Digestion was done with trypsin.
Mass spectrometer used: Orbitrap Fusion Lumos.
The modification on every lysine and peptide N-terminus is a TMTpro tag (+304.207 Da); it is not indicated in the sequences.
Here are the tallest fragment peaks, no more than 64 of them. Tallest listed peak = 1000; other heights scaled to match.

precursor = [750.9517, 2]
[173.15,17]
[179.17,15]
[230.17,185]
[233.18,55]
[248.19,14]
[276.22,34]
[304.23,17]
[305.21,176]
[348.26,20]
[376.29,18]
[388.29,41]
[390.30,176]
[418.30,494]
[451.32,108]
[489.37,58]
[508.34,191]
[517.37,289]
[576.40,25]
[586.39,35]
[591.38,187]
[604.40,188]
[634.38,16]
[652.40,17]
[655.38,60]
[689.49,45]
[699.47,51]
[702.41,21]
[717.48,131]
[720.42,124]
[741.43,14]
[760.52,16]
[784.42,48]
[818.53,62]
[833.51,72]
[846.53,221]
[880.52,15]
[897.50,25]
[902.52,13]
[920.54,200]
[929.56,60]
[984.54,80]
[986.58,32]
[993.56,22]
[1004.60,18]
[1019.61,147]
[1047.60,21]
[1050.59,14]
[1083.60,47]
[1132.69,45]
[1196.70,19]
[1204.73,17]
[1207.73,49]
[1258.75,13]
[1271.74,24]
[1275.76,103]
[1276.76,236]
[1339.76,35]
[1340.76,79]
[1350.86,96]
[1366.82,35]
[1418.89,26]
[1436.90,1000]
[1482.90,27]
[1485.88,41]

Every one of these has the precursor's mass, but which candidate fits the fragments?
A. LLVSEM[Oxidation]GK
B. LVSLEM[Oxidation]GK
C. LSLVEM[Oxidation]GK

B, that is, LVSLEM[Oxidation]GK.

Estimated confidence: 0.99
Annotation: intact tag = 305.21, a1 = 390.30, b1 = 418.30, y1 = 451.32, a2 = 489.37, y2 = 508.34, b2 = 517.37, a3 = 576.40, b3-H2O = 586.39, y3-CH4SO = 591.38, b3 = 604.40, y3 = 655.38, a4 = 689.49, b4-H2O = 699.47, b4 = 717.48, y4-CH4SO = 720.42, y4 = 784.42, a5 = 818.53, y5-CH4SO = 833.51, b5 = 846.53, y5 = 897.50, y6-CH4SO = 920.54, b6-CH4SO = 929.56, y6 = 984.54, b7-CH4SO = 986.58, b6 = 993.56, y7-CH4SO = 1019.61, b7 = 1050.59, y7 = 1083.60